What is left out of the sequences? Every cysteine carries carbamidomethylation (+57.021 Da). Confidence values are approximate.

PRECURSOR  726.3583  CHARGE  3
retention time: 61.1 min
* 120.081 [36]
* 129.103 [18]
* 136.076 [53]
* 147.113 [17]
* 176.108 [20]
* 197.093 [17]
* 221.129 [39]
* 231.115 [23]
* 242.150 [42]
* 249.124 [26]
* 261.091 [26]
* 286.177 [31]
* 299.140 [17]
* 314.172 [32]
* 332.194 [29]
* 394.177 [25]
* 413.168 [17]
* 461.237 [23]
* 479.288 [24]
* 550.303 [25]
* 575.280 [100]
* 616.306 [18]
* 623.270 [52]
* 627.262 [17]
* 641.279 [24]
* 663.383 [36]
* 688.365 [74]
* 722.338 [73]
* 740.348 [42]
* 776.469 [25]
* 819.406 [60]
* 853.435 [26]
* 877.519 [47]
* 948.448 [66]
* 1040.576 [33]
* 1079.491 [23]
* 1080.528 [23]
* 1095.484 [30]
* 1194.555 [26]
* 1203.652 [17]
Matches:
- [Acetyl]-TALDDTVLQVMEMINENAK [90%]
Formula: C91H153N23O34S2
Calculated mass: 2176.0392 Da
Backbone bonds with an ion: 8 of 18
From protein: Chondroitin sulfate synthase 3 (CHSY3, Q70JA7)
Location: 493-511
Protein's organism: Homo sapiens
Measured neutral mass: 2176.053 Da
Assignments:
* 120.081 [36] none
* 129.103 [18] y1-H2O
* 136.076 [53] none
* 147.113 [17] y1
* 176.108 [20] none
* 197.093 [17] b2-H2O
* 221.129 [39] none
* 231.115 [23] none
* 242.150 [42] none
* 249.124 [26] none
* 261.091 [26] none
* 286.177 [31] none
* 299.140 [17] none
* 314.172 [32] none
* 332.194 [29] y3
* 394.177 [25] none
* 413.168 [17] none
* 461.237 [23] y4
* 479.288 [24] none
* 550.303 [25] none
* 575.280 [100] y5
* 616.306 [18] none
* 623.270 [52] none
* 627.262 [17] none
* 641.279 [24] b6-H2O
* 663.383 [36] none
* 688.365 [74] y6
* 722.338 [73] none
* 740.348 [42] b7-H2O
* 776.469 [25] none
* 819.406 [60] y7
* 853.435 [26] b8-H2O
* 877.519 [47] none
* 948.448 [66] y8
* 1040.576 [33] none
* 1079.491 [23] y9
* 1080.528 [23] none
* 1095.484 [30] none
* 1194.555 [26] none
* 1203.652 [17] none

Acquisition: The sample is from Homo sapiens. Peptides were produced with trypsin as the protease. Fragmentation technique: HCD.